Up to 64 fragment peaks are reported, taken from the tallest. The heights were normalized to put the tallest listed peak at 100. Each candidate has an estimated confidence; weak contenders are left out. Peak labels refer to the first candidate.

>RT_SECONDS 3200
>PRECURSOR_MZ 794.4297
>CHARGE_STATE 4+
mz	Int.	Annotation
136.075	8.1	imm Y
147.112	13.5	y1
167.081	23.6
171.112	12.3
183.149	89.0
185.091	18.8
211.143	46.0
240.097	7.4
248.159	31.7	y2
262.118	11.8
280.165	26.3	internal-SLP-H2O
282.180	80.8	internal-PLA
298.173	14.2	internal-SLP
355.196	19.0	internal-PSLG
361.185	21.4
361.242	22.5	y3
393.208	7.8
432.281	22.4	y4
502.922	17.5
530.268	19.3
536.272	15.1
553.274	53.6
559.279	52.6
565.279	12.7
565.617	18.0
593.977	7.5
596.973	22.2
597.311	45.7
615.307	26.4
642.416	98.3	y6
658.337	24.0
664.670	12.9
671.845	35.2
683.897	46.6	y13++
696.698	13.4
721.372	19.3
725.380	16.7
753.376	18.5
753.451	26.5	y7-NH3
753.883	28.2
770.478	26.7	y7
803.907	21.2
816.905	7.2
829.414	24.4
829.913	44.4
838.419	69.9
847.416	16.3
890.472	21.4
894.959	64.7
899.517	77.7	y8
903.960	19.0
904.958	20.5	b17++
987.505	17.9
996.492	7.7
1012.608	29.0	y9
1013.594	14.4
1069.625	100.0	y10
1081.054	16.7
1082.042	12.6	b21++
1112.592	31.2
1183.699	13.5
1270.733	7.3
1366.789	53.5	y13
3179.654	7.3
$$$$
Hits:
* (+42.01)-AVAPTMSLHGSHLYTSLPSLGLEQPLALTK 90%
Modifications: acetylation on the N-terminus
Monoisotopic mass: 3173.6795 Da
Bond coverage: 10 of 29
Protein: Transcription cofactor vestigial-like protein 4 (VGLL4, Q14135)
Residues: 108-137
Taxon: Homo sapiens

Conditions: Organism of origin: Homo sapiens. Proteins were proteolysed with trypsin. Dissociation method: HCD.